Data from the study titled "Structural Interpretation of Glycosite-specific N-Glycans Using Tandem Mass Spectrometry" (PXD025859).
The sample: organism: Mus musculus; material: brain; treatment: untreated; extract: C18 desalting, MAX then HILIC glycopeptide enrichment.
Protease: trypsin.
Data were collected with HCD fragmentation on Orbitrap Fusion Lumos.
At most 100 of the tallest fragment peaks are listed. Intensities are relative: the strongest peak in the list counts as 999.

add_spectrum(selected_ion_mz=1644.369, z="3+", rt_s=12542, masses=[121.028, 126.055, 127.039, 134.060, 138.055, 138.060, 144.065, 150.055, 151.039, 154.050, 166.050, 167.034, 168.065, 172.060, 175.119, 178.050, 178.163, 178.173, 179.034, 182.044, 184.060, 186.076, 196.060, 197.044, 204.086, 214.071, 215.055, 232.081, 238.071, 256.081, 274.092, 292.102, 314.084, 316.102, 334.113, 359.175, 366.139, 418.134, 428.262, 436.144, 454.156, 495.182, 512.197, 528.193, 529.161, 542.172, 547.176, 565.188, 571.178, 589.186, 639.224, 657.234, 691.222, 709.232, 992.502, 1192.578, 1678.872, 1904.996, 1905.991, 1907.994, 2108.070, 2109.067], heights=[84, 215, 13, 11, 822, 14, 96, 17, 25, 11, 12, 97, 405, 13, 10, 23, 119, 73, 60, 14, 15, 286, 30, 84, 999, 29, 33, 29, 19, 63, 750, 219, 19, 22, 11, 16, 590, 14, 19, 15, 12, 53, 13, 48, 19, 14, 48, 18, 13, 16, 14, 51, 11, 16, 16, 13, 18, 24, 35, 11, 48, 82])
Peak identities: -
Possible peptides: unknown
Observed mass: 4930.085 Da